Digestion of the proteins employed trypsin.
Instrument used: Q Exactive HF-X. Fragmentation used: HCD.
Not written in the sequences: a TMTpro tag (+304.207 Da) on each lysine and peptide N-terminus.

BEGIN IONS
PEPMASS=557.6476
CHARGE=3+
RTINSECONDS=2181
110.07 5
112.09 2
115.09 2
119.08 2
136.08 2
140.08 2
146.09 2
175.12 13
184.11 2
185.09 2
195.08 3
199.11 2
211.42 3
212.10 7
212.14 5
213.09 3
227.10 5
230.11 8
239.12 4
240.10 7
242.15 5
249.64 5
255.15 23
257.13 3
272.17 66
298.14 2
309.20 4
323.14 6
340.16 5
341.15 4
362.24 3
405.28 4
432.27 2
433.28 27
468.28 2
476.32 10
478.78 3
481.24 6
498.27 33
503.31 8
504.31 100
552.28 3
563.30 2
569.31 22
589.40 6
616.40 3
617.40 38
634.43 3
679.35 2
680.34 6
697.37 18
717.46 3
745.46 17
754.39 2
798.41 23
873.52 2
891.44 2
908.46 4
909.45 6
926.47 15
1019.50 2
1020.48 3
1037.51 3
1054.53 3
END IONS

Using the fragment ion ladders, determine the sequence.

Precursor neutral mass is 1669.921 Da (m/z 557.6476, charge state 3+).

y series read C-terminus first; origin at water plus a proton (19.018):
y1 175.12: +156.10 = R
y2 272.17: +97.05 = P
y4 498.27: +226.10 = perhaps E + P (order unknown)
y5 569.31: +71.04 = A
y6 697.37: +128.06 = Q
y7 798.41: +101.04 = T
y8 926.47: +128.06 = Q
y9 1054.53: +128.06 = Q
From the last y ion up to MH+: 616.40 = possibly R + R, after taking off the terminal +304.21

b ladder (N-terminus first), start = proton (1.007):
b1 362.24: +361.23 = G with the terminal +304.21
b2 433.28: +71.04 = A
b3 504.31: +71.03 = A
b4 617.40: +113.09 = L/I
b5 745.46: +128.06 = Q
b6 873.52: +128.06 = Q

From these steps alone: GAALQQTQA<gap 226.10>PR. L stands for leucine or isoleucine, which have the same mass.

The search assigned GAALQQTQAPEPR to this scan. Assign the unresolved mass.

226.10 = PE (calculated 226.095)
Peptide mass: 1669.907 Da (calculated).

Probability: 0.99
Interpreted peaks:
mz,ion
112.09,imm(R-NH3)
175.12,y1
199.11,PE-CO internal
212.10,QT-H2O internal
227.10,PE internal
230.11,QT internal
242.15,LQ internal
249.64,y4++
255.15,y2-NH3
257.13,QQ internal
272.17,y2
298.14,APE internal
362.24,b1
405.28,a2
433.28,b2
476.32,a3
481.24,y4-NH3
498.27,y4
504.31,b3
552.28,y5-NH3
569.31,y5
589.40,a4
617.40,b4
679.35,y6-H2O
680.34,y6-NH3
697.37,y6
717.46,a5
745.46,b5
798.41,y7
873.52,b6
908.46,y8-H2O
909.45,y8-NH3
926.47,y8
1037.51,y9-NH3
1054.53,y9